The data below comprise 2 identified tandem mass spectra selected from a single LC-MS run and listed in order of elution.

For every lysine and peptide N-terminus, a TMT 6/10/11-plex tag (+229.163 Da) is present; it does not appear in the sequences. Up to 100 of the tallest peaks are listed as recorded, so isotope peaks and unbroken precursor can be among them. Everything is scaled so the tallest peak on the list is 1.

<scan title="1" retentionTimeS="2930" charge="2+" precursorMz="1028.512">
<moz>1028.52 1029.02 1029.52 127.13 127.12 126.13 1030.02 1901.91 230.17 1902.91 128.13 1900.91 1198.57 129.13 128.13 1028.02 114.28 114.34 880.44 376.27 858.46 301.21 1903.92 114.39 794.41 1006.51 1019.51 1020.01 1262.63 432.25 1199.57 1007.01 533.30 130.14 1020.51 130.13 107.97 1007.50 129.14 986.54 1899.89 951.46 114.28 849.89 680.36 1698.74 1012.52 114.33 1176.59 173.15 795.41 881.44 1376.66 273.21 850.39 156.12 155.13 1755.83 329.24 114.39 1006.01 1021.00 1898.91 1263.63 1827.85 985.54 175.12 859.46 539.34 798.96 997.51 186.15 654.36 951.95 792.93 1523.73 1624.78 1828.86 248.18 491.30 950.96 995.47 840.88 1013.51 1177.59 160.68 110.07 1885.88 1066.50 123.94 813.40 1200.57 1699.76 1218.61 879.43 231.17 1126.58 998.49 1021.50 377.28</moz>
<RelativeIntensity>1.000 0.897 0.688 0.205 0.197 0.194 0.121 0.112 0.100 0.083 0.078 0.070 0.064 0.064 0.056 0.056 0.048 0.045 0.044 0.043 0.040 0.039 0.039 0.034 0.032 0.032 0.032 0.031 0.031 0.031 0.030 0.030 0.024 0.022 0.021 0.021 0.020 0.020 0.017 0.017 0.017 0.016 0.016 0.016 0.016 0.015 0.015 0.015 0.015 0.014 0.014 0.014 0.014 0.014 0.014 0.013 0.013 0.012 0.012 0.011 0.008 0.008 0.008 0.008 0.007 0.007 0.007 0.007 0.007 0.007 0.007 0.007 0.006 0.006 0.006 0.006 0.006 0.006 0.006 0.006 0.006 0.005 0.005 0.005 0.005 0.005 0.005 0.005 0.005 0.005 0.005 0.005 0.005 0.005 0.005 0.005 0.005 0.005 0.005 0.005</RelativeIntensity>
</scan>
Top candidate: AMTFNPVADTSMYK, carrying a sodium ion in place of a proton (+21.982 Da) at an undetermined site
Chance of being right: 90%
Fragment matches: {"126.13": "tag reporter", "127.12": "tag reporter", "127.13": "tag reporter", "128.13": "tag reporter", "128.13": "tag reporter", "129.13": "tag reporter", "129.14": "tag reporter", "130.13": "tag reporter", "130.14": "tag reporter", "230.17": "intact tag", "231.17": "intact tag isotope", "273.21": "a1+", "301.21": "b1+", "376.27": "y1+", "377.28": "y1+ isotope", "432.25": "b2+", "533.30": "b3+", "539.34": "y2+", "680.36": "b4+", "794.41": "b5+", "795.41": "b5+ isotope", "858.46": "y5+", "859.46": "y5+ isotope", "995.47": "y6+", "1019.51": "precursor-H2O++", "1020.01": "precursor-H2O++ isotope", "1020.51": "precursor-H2O++ 2nd isotope", "1028.52": "precursor++", "1029.02": "precursor++ isotope", "1029.52": "precursor++ 2nd isotope", "1030.02": "precursor++ 3rd isotope", "1066.50": "y7+", "1198.57": "b9+", "1199.57": "b9+ isotope", "1200.57": "b9+ 2nd isotope", "1262.63": "y9+", "1263.63": "y9+ isotope", "1376.66": "y10+", "1523.73": "y11+", "1624.78": "y12+", "1755.83": "y13+"}

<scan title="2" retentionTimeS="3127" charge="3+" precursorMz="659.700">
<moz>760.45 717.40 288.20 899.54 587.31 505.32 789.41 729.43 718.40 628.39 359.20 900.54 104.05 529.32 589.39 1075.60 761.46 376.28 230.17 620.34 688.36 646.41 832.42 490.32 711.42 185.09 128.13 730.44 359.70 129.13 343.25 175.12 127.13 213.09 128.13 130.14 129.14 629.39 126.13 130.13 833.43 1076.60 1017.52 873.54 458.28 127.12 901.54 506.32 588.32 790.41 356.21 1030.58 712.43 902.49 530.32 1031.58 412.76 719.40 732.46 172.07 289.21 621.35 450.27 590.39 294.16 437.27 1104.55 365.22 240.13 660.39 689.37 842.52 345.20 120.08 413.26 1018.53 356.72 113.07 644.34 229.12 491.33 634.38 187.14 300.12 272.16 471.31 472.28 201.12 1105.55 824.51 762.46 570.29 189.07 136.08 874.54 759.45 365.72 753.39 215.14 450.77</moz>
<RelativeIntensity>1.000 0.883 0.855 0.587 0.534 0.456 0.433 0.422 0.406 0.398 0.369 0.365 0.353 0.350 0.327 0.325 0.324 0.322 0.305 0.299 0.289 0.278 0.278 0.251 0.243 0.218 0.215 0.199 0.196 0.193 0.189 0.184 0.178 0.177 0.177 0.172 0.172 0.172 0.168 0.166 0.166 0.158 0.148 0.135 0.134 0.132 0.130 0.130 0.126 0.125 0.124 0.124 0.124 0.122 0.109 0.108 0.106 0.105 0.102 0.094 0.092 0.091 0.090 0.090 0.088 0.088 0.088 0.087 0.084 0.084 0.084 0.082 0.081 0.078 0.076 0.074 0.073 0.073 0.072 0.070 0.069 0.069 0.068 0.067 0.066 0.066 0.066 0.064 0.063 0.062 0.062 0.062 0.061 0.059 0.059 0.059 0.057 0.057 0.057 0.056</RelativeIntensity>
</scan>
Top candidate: DLAVTLGMIDPDEK with an M+2 precursor
Chance of being right: 99%
Fragment matches: {"104.05": "imm. M", "126.13": "tag reporter", "127.12": "tag reporter", "127.13": "tag reporter", "128.13": "tag reporter", "128.13": "tag reporter", "129.13": "tag reporter", "129.14": "tag reporter", "130.13": "tag reporter", "130.14": "tag reporter", "230.17": "intact tag", "272.16": "internal AVT", "345.20": "b1+", "359.20": "y4++", "359.70": "y4++ isotope", "376.28": "y1+", "458.28": "b2+", "505.32": "y2+", "506.32": "y2+ isotope", "529.32": "b3+", "530.32": "b3+ isotope", "620.34": "y3+", "621.35": "y3+ isotope", "628.39": "b4+", "629.39": "b4+ isotope", "711.42": "b5-H2O+", "712.43": "b5-H2O+ isotope", "717.40": "y4+", "718.40": "y4+ isotope", "719.40": "y4+ 2nd isotope", "729.43": "b5+", "730.44": "b5+ isotope", "824.51": "b6-H2O+", "832.42": "y5+", "833.43": "y5+ isotope", "842.52": "b6+", "899.54": "b7+", "900.54": "b7+ isotope", "901.54": "b7+ 2nd isotope", "1030.58": "b8+", "1031.58": "b8+ isotope"}

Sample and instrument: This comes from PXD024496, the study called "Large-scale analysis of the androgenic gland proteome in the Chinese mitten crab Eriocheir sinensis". Sample species: Eriocheir sinensis. Sample details: material: androgenic gland. The digesting enzyme was trypsin. Instrument and fragmentation method: Q Exactive HF, HCD.